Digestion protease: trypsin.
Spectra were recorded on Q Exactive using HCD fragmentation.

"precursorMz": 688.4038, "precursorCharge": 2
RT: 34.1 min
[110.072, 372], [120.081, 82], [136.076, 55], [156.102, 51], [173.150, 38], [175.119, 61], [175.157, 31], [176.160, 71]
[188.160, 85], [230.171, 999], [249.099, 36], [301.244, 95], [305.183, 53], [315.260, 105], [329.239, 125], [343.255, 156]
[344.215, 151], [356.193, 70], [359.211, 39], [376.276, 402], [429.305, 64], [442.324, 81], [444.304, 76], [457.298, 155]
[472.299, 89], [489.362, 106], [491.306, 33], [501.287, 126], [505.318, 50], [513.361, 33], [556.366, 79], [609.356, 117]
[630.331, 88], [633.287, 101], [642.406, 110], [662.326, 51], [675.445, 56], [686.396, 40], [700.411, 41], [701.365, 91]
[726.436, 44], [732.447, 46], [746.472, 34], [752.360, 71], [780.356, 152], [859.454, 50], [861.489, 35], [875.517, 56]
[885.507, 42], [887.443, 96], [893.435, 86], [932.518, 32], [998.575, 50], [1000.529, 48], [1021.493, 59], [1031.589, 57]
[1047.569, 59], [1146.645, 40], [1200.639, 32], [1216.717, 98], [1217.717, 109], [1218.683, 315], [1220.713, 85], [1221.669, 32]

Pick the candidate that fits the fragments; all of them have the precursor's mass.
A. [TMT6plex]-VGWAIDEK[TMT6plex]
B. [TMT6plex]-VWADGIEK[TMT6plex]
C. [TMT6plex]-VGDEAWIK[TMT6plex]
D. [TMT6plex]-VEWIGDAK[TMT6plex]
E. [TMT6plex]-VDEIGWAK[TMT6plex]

[TMT6plex]-VGDEAWIK[TMT6plex], labeled C. Matched fragment ions of the b and y series: 5 for A, 6 for B, 12 for C, 5 for D and 5 for E.

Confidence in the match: 99%
Ions assigned: 230.171 intact tag, 301.244 a1, 329.239 b1, 376.276 y1, 489.362 y2, 501.287 b3, 630.331 b4, 675.445 y3, 701.365 b5, 746.472 y4, 859.454 a6, 875.517 y5, 887.443 b6, 1000.529 b7, 1047.569 y7